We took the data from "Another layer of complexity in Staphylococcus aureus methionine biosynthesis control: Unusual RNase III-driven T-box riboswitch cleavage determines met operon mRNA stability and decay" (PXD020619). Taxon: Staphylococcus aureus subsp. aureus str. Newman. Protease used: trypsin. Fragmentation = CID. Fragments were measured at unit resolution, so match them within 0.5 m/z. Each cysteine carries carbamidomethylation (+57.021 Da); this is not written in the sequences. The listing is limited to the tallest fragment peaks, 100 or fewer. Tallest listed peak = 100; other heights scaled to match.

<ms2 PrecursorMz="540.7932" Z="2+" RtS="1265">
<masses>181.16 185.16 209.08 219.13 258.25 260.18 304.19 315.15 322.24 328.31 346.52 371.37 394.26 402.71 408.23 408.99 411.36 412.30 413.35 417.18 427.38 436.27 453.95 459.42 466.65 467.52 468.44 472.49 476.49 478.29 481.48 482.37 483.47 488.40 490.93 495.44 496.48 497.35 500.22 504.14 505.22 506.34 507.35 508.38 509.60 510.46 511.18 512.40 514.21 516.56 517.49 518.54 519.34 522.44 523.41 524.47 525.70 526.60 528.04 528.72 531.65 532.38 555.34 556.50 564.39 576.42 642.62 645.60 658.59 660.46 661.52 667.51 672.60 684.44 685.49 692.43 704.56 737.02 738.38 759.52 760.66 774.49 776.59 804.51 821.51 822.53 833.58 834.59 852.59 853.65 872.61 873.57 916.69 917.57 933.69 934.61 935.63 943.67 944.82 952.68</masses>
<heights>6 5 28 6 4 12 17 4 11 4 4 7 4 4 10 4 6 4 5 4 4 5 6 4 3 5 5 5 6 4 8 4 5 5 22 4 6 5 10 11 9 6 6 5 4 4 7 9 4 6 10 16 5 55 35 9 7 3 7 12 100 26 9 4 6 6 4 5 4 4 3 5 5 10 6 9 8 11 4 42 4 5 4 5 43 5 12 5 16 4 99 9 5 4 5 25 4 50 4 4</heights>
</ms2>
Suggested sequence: HAINQQELK (confidence 0.99)
Mods: none | Elemental formula: C46H77N15O15 | Precursor error: -0.5 ppm | Share of listed intensity explained: 46% | Bonds covered: 8 of 8 | Taxon: Staphylococcus aureus | Order not shown by the fragments: none
Peak annotations:
y2+	260.18
y4+	517.49
y6+	759.52
y7+	872.61
y8+	943.67
b2+	209.08
b3+	322.24
b4+	436.27
b5+	564.39
b6+	692.43
b7+	821.51
b8+	934.61
b3-H2O+	304.19
b7-NH3+	804.51
a2+	181.16
prec-H2O++	531.65
y6+ 13C	760.66
b7+ 13C	822.53
y7+ 13C	873.57
b8+ 13C	935.63
y8+ 13C	944.82